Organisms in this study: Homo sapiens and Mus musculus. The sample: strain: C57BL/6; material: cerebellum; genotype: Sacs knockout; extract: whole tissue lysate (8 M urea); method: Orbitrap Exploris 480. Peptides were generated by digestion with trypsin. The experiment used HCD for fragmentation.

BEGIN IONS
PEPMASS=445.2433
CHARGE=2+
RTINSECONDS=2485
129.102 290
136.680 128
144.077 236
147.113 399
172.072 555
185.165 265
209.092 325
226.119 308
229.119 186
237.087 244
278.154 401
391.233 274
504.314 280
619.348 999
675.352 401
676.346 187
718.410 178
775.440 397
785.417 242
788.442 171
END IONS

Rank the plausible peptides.
NGVDLLMK [99%]

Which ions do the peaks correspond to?
y1-H2O+ (129.102), a2+ (144.077), y1+ (147.113), b2+ (172.072), DL internal (229.119), y2+ (278.154), y3+ (391.233), y4+ (504.314), y5+ (619.348), y6+ (718.410), y7+ (775.440)

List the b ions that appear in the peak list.
b2.

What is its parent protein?
Actin-related protein 2/3 complex subunit 5-like protein (ARPC5L, Q9BPX5, Homo sapiens), residues 103 to 110; the same sequence is also encoded elsewhere (other genes: 2).

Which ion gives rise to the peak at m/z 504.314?
m/z 504.314 is assigned as y4+, that is, the last 4 residues (LLMK), charge 1+.